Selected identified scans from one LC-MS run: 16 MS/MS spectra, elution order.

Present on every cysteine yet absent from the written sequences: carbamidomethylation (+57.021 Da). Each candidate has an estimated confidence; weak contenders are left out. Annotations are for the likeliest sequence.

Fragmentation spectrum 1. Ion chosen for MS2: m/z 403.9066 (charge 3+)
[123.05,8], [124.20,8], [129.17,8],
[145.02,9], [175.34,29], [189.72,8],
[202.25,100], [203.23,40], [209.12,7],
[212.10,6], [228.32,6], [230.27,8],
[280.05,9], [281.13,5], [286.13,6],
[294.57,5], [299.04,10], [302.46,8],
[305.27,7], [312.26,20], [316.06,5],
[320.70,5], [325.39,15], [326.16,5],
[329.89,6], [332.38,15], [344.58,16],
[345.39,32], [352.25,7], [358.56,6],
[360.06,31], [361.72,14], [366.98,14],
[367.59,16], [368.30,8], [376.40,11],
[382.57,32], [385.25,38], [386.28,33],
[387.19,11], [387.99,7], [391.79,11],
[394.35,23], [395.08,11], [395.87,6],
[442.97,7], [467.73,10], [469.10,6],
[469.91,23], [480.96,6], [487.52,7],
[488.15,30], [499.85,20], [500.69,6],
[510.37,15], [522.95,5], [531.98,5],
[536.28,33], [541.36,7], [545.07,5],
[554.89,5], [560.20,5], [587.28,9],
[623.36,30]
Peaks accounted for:
y6 2+ or y9 3+ 312.26
y3 332.38
y7 2+ 361.72
y9 2+ 467.73
b4 488.15
y10 2+ 531.98
y5 536.28
b5 587.28
y6 623.36
Interpretation: M[Oxidation]KIVVSGFKGK
Confidence: very strong, 98%
Alternatives: none
Modified residues: oxidation on M1 | Monoisotopic mass: 1208.6951 Da

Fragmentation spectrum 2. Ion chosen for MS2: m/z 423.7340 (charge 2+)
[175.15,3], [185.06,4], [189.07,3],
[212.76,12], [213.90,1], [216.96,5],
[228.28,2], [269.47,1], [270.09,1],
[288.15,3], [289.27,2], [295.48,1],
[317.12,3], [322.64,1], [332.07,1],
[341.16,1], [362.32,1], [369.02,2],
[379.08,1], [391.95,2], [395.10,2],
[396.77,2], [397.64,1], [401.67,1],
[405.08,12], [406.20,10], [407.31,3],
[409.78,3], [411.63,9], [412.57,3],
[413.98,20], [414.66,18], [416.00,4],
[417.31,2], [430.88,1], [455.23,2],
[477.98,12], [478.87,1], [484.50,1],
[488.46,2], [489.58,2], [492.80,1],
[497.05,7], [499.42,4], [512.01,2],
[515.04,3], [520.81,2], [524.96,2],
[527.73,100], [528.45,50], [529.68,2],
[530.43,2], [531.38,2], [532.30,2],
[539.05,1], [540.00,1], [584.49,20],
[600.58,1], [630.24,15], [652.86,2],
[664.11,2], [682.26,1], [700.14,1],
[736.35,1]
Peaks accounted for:
a2 189.07
b2 216.96
y3 317.12
p-H2O 2+ 414.66
b5-H2O 512.01
y6 630.24
Interpretation: DTDVVGIK
Confidence: strong, 90%
Alternatives: none
Modified residues: none | Monoisotopic mass: 845.4494 Da

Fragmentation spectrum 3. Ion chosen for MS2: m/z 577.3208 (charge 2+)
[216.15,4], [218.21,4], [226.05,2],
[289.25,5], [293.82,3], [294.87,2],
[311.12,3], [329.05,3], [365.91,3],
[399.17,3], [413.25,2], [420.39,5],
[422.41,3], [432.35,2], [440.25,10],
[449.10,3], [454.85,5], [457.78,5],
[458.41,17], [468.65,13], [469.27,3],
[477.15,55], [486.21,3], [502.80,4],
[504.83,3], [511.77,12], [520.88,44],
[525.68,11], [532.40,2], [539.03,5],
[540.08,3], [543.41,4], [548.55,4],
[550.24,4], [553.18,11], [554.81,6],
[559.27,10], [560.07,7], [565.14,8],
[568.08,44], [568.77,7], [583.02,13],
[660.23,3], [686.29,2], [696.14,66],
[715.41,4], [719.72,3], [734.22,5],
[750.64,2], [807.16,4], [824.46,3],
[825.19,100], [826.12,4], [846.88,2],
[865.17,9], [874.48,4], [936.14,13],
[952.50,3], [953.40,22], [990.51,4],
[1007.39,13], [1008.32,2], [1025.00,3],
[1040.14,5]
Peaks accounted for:
b3-H2O 311.12
b3 329.05
b4-H2O 440.25
y8 2+ 477.15
y9-H2O 2+ 511.77
y9 2+ 520.88
b5-H2O 553.18
p-H2O 2+ 568.08
y5 583.02
y6 696.14
b6 734.22
y7-H2O 807.16
y7 825.19
y7 isotope 826.12
b7 865.17
b8 936.14
y8 953.40
b9 1007.39
b9 isotope 1008.32
Interpretation: LSKEIYMAAK
Confidence: very strong, 99%
Alternatives: none
Modified residues: none | Monoisotopic mass: 1152.6213 Da

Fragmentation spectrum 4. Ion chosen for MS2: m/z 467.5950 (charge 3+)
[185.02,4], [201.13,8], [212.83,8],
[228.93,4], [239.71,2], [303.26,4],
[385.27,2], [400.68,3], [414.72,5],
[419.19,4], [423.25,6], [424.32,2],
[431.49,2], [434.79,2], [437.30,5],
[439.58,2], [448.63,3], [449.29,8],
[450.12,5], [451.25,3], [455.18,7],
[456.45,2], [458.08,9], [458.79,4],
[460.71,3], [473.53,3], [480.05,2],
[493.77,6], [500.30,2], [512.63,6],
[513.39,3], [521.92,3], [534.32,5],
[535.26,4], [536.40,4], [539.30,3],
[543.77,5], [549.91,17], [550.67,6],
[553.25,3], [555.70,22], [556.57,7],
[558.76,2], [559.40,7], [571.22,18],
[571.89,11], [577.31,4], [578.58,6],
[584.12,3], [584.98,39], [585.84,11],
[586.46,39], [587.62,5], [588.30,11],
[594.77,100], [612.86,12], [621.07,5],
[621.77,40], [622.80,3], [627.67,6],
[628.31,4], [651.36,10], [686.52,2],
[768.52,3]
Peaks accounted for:
y11 2+ 594.77
y12 2+ 651.36
Interpretation: VLAMLGSQKNPSR
Confidence: very strong, 99%
Alternatives: none
Modified residues: none | Monoisotopic mass: 1399.7606 Da

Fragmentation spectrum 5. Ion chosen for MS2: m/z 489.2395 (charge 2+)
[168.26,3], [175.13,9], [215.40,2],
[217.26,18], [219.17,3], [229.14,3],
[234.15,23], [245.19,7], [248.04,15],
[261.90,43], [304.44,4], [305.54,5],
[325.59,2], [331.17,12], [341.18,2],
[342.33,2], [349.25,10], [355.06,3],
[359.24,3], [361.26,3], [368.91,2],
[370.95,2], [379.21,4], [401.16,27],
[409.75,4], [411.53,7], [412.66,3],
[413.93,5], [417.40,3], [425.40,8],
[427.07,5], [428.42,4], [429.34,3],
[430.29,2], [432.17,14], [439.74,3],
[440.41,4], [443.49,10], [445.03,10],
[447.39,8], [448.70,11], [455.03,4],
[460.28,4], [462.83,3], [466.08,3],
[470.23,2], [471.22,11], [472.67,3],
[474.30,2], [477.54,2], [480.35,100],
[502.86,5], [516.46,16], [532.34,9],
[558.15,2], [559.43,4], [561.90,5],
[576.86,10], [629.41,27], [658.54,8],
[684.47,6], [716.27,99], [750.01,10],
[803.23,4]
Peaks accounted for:
y1 175.13
a2 234.15
b2-NH3 245.19
b2 261.90
b3-H2O 331.17
b3 349.25
y3 401.16
y7 2+ 432.17
p-H2O 2+ 480.35
y4 516.46
y5 629.41
y6 716.27
b7 803.23
Interpretation: NFSIDPER
Confidence: very strong, 99%
Alternatives: none
Modified residues: none | Monoisotopic mass: 976.4614 Da

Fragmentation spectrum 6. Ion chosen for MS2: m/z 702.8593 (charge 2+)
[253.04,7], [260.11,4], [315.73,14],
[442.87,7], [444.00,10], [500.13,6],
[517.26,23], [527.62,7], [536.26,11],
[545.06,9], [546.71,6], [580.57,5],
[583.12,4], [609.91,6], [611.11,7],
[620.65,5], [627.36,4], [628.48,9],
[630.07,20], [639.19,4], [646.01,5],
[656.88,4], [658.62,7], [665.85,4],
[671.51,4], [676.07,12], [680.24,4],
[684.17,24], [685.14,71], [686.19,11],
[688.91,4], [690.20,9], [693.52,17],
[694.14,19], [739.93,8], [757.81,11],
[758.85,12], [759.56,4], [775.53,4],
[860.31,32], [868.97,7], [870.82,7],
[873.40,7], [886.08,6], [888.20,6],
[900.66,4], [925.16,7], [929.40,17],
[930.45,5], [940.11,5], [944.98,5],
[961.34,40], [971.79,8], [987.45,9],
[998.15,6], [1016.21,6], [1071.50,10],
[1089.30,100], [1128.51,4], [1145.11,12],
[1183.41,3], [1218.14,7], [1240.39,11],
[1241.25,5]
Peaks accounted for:
y2 260.11
y5 2+ or b2 315.73
b3 444.00
y4-NH3 500.13
y4 517.26
y9-H2O 2+ 536.26
b4 545.06
y5 630.07
b5 646.01
p-H2O 2+ 693.52
y7 860.31
b7 888.20
y8 961.34
b8-H2O 998.15
b8 1016.21
y9-H2O 1071.50
y9 1089.30
b9 1145.11
b10-H2O 1240.39
Interpretation: WEQTTELQELK
Confidence: very strong, 99%
Alternatives: none
Modified residues: none | Monoisotopic mass: 1403.6933 Da

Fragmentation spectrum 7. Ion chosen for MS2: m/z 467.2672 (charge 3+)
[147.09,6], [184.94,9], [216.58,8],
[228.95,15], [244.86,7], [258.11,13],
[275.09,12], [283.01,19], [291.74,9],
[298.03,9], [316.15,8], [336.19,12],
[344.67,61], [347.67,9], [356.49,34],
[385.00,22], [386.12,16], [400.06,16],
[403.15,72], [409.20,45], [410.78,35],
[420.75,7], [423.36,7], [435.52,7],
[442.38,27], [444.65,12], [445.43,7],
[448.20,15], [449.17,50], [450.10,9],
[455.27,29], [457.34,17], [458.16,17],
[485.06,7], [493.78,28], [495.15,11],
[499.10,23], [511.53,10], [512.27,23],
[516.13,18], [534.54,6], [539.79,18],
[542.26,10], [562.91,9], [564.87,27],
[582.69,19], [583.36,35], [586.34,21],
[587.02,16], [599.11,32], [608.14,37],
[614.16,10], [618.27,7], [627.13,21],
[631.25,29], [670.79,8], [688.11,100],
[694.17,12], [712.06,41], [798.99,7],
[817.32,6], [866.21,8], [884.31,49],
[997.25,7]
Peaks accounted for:
y1 147.09
b2 184.94
y2-NH3 258.11
y2 275.09
b3 298.03
y5 2+ 316.15
y6 2+ 344.67
b7-H2O 2+ 347.67
b7 2+ 356.49
b8 2+ or y3-H2O 385.00
y3 403.15
y7 2+ 409.20
y8 2+ 444.65
y9 2+ 495.15
b10 2+ or y4-NH3 499.10
b5 512.27
y4 516.13
b6 583.36
y11 2+ 608.14
y5-NH3 614.16
b12-H2O 2+ 618.27
b12 2+ 627.13
y5 631.25
y6 688.11
y7 817.32
b9 884.31
b10 997.25
Interpretation: LAILTAEGDIQQK
Confidence: very strong, 99%
Alternatives: none
Modified residues: none | Monoisotopic mass: 1398.7718 Da

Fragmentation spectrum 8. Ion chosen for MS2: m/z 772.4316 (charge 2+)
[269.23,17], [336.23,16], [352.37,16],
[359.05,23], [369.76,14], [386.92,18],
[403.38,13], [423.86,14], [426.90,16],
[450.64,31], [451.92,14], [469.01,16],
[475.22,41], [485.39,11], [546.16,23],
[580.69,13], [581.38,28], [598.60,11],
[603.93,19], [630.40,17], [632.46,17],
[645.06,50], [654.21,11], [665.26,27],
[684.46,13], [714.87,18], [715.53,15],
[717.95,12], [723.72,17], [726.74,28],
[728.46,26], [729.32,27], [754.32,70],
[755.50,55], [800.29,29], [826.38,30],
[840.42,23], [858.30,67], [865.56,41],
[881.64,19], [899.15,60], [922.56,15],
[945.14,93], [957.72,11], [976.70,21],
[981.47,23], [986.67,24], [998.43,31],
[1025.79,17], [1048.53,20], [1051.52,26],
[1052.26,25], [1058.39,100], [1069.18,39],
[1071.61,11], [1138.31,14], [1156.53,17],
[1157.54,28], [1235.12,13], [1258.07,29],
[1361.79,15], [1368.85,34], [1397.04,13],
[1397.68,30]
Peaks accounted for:
a4 359.05
b4 386.92
b5-NH3 469.01
y4 475.22
y5 546.16
y6 645.06
y14 2+ 715.53
b8 800.29
y8 858.30
b9 899.15
y9 945.14
b10 998.43
b11-NH3 1052.26
y10 1058.39
b11 1069.18
b12-H2O 1138.31
b12 1156.53
y11 1157.54
b14 1397.68
Interpretation: NGNTVLSNVVASQIK
Confidence: very strong, 99%
Alternatives: none
Modified residues: none | Monoisotopic mass: 1542.8366 Da

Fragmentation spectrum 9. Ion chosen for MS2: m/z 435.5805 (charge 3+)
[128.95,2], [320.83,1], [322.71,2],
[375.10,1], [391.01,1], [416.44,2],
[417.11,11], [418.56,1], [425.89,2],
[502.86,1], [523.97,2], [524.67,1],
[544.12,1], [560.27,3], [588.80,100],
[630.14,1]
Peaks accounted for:
y9 2+ 560.27
y10 2+ 588.80
Interpretation: GAGDNFILEKLK
Confidence: strong, 90%
Alternatives: none
Modified residues: none | Monoisotopic mass: 1303.7136 Da

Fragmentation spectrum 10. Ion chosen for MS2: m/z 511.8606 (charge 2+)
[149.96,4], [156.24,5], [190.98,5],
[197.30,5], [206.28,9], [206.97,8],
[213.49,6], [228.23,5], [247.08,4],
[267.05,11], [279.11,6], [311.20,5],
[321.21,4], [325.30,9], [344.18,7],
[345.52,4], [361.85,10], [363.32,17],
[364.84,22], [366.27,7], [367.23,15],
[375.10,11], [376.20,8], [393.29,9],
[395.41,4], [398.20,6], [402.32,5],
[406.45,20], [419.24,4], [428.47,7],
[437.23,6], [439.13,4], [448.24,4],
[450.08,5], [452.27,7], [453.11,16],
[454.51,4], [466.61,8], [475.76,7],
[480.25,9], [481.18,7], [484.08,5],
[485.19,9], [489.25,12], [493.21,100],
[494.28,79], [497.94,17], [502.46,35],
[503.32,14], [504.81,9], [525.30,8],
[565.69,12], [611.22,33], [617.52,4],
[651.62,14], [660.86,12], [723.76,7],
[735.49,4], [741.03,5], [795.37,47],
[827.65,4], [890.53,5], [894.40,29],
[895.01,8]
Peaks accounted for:
y7 2+ 398.20
y4 497.94
p-H2O 2+ 502.46
b5 525.30
y5 611.22
b7 735.49
y7 795.37
y8 894.40
Interpretation: KVAIIPILR
Confidence: strong, 95%
Alternatives: none
Modified residues: none | Monoisotopic mass: 1021.7012 Da

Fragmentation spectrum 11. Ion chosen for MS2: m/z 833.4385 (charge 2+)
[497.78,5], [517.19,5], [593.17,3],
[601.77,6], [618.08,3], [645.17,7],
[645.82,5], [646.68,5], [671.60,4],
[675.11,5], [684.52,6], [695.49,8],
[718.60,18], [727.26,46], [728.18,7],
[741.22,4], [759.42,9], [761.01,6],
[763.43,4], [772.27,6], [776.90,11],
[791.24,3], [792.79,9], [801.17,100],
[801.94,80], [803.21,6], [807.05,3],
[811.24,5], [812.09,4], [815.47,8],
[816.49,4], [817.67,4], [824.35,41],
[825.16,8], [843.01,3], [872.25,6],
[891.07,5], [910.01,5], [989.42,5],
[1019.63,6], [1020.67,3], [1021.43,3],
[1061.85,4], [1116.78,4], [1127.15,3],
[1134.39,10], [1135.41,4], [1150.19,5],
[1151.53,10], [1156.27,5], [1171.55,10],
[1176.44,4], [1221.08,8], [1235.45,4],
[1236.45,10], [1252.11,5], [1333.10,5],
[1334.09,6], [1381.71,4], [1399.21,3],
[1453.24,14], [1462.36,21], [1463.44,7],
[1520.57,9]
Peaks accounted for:
y5 517.19
y6 645.17
y13 2+ 727.26
y7 759.42
y14 2+ 776.90
p-H2O 2+ 824.35
y10 1134.39
y10 isotope 1135.41
y11 1235.45
b13 1462.36
b13 isotope 1463.44
Interpretation: LVSMTDM[Oxidation]LNKALEGK
Confidence: very strong, 99%
Alternatives: none
Modified residues: oxidation on M7 | Monoisotopic mass: 1664.8477 Da

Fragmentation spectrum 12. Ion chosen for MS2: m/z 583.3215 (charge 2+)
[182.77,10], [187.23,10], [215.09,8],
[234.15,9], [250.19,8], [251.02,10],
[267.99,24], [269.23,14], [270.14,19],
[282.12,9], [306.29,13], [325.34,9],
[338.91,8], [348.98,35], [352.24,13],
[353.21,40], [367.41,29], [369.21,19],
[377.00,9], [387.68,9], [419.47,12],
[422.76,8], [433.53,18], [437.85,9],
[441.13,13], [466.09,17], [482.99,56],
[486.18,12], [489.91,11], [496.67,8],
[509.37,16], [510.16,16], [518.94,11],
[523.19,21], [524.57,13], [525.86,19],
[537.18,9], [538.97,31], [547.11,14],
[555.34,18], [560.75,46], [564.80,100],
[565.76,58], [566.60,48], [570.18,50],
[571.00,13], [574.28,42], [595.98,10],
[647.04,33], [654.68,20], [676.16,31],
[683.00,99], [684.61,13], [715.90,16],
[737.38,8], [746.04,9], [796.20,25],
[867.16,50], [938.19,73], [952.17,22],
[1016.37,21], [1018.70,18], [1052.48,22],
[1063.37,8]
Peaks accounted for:
b5-NH3 466.09
b5 482.99
y4 570.18
y4 isotope 571.00
p-H2O 2+ 574.28
b6 595.98
y5 683.00
y6 796.20
y7 867.16
y8 938.19
Interpretation: INAALIEM[Oxidation]FK
Confidence: very strong, 99%
Alternatives: none
Modified residues: oxidation on M8 | Monoisotopic mass: 1164.6213 Da

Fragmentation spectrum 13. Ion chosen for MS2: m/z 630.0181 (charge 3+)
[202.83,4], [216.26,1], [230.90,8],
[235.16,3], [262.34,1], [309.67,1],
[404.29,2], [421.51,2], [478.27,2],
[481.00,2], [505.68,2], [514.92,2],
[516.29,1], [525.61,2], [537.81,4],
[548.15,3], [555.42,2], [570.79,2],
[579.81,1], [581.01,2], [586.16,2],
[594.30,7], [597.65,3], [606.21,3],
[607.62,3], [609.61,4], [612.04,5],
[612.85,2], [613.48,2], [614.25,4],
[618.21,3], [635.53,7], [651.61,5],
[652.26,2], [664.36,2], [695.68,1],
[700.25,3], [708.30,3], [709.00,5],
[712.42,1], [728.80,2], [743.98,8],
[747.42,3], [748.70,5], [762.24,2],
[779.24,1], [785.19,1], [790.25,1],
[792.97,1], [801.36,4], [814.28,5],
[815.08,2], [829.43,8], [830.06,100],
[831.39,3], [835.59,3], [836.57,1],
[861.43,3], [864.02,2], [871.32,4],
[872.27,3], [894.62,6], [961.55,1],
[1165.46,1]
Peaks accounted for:
b9 2+ 537.81
b5 606.21
y8 814.28
y8 isotope 815.08
Interpretation: HLELLVQQLNNPGDVAK
Confidence: strong, 90%
Alternatives: none
Modified residues: none | Monoisotopic mass: 1887.0214 Da

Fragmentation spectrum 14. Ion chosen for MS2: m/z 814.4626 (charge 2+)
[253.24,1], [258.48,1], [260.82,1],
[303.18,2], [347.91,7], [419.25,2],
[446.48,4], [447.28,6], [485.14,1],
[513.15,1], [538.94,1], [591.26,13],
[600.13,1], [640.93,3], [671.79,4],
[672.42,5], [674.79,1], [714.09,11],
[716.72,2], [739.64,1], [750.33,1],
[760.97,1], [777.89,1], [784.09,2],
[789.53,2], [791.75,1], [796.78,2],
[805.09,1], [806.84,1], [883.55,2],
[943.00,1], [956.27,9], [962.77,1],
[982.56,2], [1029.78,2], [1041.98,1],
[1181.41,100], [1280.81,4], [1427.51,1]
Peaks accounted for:
b4 447.28
y11 2+ 591.26
y12 2+ 640.93
b6 672.42
y13 2+ 714.09
y9 956.27
b9 982.56
y11 1181.41
y12 1280.81
Interpretation: TVFVPQPNVDSAILK
Confidence: strong, 90%
Alternatives: none
Modified residues: none | Monoisotopic mass: 1626.8981 Da

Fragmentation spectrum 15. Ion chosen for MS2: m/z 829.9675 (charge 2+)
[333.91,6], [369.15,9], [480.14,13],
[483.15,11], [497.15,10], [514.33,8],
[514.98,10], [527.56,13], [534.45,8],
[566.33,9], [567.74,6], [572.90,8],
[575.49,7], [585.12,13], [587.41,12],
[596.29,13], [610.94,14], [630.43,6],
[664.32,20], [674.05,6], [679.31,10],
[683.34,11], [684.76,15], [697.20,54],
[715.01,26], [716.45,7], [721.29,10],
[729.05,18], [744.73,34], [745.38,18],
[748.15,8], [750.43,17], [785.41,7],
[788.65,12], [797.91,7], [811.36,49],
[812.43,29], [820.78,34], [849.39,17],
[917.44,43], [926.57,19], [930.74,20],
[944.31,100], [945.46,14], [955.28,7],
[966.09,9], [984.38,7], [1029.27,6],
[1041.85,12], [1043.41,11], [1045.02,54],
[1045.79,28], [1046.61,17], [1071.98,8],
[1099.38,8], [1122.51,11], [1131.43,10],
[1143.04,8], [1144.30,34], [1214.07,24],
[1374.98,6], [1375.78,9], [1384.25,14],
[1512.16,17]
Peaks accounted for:
b6 514.98
y11 2+ 572.90
y12 2+ 630.43
b8-H2O 697.20
b8 715.01
y15 2+ 744.73
p-H2O 2+ 820.78
y9 944.31
y9 isotope 945.46
y11 1144.30
Interpretation: GLGGDDVTPIFAGALKK
Confidence: very strong, 99%
Alternatives: none
Modified residues: none | Monoisotopic mass: 1657.9039 Da

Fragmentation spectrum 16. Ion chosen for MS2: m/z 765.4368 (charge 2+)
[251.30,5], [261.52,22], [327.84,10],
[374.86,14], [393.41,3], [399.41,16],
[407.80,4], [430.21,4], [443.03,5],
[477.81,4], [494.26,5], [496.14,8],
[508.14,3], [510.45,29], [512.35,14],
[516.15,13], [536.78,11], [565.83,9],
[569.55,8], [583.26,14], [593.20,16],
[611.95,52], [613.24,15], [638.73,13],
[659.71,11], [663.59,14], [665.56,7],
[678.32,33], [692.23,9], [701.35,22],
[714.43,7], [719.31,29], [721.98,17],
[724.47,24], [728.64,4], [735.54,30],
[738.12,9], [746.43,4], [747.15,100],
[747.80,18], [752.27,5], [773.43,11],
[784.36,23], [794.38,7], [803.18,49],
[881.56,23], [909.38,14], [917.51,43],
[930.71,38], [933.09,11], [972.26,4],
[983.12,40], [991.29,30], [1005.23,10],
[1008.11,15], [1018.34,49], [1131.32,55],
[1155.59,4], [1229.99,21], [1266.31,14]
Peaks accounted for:
y3 374.86
b5-H2O 494.26
b5 512.35
y5 593.20
b6 613.24
y7 803.18
a9 909.38
y8 917.51
b10-NH3 991.29
y9 1018.34
y10 1131.32
b11 1155.59
Interpretation: EGIVLTNPLAFEVK
Confidence: very strong, 99%
Alternatives: none
Modified residues: none | Monoisotopic mass: 1528.8501 Da

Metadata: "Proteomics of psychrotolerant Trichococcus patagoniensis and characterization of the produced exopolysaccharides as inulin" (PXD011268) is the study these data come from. The specimen is from Trichococcus patagoniensis. Sample conditions: strain: DSM 18806T; material: cells; treatment: growth at 30 °C; extract: French press lysate, in-gel tryptic digest; fraction: gel slice c. The digest was prepared with trypsin. Instrument = LTQ Orbitrap; fragmentation = CID. The fragment scans are low resolution (about ±0.5 m/z).